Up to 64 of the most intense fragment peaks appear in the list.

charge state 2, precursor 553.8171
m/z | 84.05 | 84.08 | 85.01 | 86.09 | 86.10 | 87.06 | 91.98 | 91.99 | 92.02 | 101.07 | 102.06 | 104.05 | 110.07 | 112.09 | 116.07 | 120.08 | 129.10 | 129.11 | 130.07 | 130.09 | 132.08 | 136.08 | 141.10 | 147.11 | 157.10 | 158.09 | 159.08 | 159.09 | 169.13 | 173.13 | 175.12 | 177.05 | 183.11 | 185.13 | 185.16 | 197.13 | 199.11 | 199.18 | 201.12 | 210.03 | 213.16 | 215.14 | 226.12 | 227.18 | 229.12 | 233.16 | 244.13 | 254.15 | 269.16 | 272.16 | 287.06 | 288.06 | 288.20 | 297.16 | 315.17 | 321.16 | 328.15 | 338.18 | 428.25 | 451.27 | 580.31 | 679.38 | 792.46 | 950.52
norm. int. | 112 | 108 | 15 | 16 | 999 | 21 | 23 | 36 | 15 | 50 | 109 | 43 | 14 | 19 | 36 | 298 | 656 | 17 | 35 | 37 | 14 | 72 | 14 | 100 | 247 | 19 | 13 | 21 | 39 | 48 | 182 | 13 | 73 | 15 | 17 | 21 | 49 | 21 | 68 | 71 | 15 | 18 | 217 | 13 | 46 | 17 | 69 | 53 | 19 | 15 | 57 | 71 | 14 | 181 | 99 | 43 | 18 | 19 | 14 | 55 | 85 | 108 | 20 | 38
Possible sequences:
  [Carbamyl]-ISALVEIYR - 90%
Modified residues: carbamylation on the N-terminus | Formula: C50H83N13O15 | Calculated mass: 1105.6132 Da | Bonds covered: 8 of 8 | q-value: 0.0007 | Organism: Vibrio anguillarum
What each peak is: 86.10 -> imm L/I; 129.10 -> a1+; 157.10 -> b1+; 226.12 -> b2-H2O+; 175.12 -> y1+; 297.16 -> b3-H2O+; 84.05 -> imm E-H2O; 102.06 -> imm E; 679.38 -> y5+; 315.17 -> b3+; 580.31 -> y4+; 136.08 -> imm Y; 244.13 -> b2+; 201.12 -> int(VE-CO); 451.27 -> y3+; 254.15 -> int(SAL-H2O); 229.12 -> int(VE); 321.16 -> y2-NH3+; 950.52 -> y8+; 792.46 -> y6+; 158.09 -> y1-NH3+; 338.18 -> y2+; 112.09 -> imm R-NH3; 185.16 -> int(LV-CO); 185.13 -> int(AL); 213.16 -> int(LV); 272.16 -> int(SAL); 428.25 -> b4+; 159.08 -> int(SA)

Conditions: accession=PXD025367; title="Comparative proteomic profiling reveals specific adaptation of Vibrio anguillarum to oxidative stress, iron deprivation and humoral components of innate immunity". This one is from Vibrio anguillarum. Cultures in LB with 2% salt (LBs20) at 25°C harvested at several OD600 values or grown in M9va with salmon serum; pellet and secretome separated, bead homogenization, TCA precipitation, trypsin digestion, nanoLC-MS/MS on Ultimate 3000 with Q Exactive. Peptides were produced with trypsin as the protease. Spectra from Q Exactive, fragmentation method HCD.